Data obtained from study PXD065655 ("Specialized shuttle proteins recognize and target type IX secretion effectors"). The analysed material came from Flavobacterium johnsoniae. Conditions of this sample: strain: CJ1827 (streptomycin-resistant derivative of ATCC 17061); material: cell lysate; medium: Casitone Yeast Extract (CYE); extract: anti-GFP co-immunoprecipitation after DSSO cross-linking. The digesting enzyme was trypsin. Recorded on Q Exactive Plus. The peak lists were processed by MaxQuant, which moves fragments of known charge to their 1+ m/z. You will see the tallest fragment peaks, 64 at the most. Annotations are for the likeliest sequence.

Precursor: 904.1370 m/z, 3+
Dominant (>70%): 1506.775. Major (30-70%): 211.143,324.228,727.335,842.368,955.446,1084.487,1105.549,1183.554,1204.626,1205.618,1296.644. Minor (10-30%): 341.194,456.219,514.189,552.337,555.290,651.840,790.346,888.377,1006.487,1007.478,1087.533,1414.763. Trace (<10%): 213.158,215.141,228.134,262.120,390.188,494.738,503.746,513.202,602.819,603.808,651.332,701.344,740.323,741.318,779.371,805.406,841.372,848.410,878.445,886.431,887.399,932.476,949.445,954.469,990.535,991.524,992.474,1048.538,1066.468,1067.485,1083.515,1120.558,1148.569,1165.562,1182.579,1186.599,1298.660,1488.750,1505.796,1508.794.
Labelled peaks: 1205.618 -> b11, 341.194 -> y3, 1007.478 -> b9, 651.840 -> b12++, 1066.468 -> y10-NH3, 1488.750 -> y14-NH3, 1505.796 -> y14, 954.469 -> y9, 1182.579 -> y11, 841.372 -> y8, 1083.515 -> y10, 1165.562 -> y11-NH3, 651.332 -> y6-H2O
Match: SK[+58.0055]GEELFTGVVPILVELDGDVNGHK - doubtful, 30%
Precursor neutral mass: 2709.389 Da